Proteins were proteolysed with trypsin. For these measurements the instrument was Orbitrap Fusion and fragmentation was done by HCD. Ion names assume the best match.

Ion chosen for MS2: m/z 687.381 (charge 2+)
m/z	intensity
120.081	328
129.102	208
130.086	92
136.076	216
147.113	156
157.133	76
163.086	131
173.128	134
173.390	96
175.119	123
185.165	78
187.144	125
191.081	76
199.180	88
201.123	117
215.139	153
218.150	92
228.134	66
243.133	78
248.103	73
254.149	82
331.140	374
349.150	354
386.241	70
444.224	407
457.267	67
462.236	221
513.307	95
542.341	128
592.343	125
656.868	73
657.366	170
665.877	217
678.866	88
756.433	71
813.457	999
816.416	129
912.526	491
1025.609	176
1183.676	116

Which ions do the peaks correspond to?
813.457	y8
912.526	y9
444.224	b4-H2O
331.140	b3-H2O
349.150	b3
120.081	imm. F
462.236	b4
129.102	y1-H2O
1025.609	y10
657.366	y6
147.113	y1
215.139	int TL
163.086	a1
542.341	y5
592.343	y12²⁺
187.144	int TL-CO
201.123	y2-NH3
1183.676	y12
513.307	y10²⁺
130.086	y1-NH3
218.150	y2
678.866	prec-NH3²⁺
191.081	b1
248.103	b2
756.433	y7
386.241	y4

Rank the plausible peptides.
(carb)-FGTLVGVDRPAAK, fairly high, 90%

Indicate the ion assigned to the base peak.
That's y8 at m/z 813.457, in other words the last 8 residues (GVDRPAAK), charge 1+.

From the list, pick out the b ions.
b1, b2, b3 and b4.